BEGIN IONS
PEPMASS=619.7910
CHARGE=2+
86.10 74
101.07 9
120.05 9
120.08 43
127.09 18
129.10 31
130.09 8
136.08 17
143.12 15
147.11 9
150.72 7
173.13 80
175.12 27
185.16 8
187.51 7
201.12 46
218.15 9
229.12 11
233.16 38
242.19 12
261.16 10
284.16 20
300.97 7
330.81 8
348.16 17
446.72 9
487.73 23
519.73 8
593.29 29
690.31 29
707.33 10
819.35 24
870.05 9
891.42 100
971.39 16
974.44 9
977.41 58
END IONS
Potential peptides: {"TVM[+15.9949]PSNPYDAK": 0.99}
Mods: oxidation on M3; Molecular formula: C53H83N13O19S; Theoretical neutral mass: 1237.5649 Da; Bonds covered: 6 of 10; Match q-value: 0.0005; From protein: 2-oxoisovalerate dehydrogenase subunit beta (bkdA2, Q9I1M1); Residues: 158-168; Neutral mass: 1237.567 Da; Residues the ladder does not order: T1-V2, P4-S5, P7-D9
Peak assignments: 129.10 -> y(1)-H2O, 130.09 -> y(1)-NH3, 136.08 -> Y immonium, 147.11 -> y(1), 173.13 -> a(2), 201.12 -> b(2), 218.15 -> y(2), 284.16 -> b(3)-CH4SO, 348.16 -> b(3), 487.73 -> y(9)-CH4SO²⁺, 519.73 -> y(9)²⁺, 593.29 -> y(5), 690.31 -> y(6)-NH3, 707.33 -> y(6), 891.42 -> y(8)

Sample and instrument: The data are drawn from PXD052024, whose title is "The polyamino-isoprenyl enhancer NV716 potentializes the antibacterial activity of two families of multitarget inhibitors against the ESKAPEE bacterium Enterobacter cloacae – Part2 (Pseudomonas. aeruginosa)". The biological material was derived from Pseudomonas aeruginosa BWHPSA046. Digestion of the proteins employed trypsin. Instrument | Q Exactive Plus. Fragments with a clear isotope pattern were recalculated as singly charged ions.